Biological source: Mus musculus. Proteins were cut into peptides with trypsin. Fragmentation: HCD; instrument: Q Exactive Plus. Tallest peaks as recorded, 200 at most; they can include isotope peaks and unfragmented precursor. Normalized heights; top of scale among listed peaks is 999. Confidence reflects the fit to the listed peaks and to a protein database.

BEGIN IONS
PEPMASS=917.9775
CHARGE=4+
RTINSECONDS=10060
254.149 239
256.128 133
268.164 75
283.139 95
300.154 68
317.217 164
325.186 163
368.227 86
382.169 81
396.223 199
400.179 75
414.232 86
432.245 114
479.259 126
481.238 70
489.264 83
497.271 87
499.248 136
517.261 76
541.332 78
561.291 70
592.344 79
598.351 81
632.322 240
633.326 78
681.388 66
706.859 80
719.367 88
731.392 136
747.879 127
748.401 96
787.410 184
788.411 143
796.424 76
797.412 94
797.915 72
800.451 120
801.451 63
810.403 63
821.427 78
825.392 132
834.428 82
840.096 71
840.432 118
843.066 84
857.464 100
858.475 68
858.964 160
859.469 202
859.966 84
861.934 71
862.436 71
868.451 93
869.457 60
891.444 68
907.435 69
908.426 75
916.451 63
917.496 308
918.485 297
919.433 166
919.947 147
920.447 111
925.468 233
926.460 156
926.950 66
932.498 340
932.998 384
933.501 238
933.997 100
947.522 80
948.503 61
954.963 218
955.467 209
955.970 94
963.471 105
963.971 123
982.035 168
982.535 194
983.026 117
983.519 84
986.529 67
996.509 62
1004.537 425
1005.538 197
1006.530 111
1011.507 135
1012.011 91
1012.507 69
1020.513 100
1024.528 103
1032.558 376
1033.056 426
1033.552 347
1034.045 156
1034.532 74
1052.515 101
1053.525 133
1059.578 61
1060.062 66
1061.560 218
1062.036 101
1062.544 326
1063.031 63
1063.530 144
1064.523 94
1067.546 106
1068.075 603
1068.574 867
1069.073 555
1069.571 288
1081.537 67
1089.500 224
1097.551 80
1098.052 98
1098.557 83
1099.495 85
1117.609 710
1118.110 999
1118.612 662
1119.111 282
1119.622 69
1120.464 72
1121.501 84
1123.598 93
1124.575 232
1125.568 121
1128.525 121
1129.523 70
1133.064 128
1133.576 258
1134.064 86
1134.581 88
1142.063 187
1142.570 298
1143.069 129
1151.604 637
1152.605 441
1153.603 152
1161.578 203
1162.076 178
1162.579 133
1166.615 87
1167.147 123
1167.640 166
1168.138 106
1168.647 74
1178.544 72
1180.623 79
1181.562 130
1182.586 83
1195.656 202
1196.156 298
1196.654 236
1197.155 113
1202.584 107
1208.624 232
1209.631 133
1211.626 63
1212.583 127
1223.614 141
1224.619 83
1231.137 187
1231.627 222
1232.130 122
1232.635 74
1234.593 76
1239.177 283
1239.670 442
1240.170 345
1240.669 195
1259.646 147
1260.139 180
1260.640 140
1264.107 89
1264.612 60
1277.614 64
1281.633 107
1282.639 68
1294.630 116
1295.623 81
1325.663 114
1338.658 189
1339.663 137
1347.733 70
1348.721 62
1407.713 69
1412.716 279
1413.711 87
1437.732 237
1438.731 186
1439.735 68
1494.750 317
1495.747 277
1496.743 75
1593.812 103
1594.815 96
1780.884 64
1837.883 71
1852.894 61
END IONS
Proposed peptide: no reliable match
Observed mass: 3667.881 Da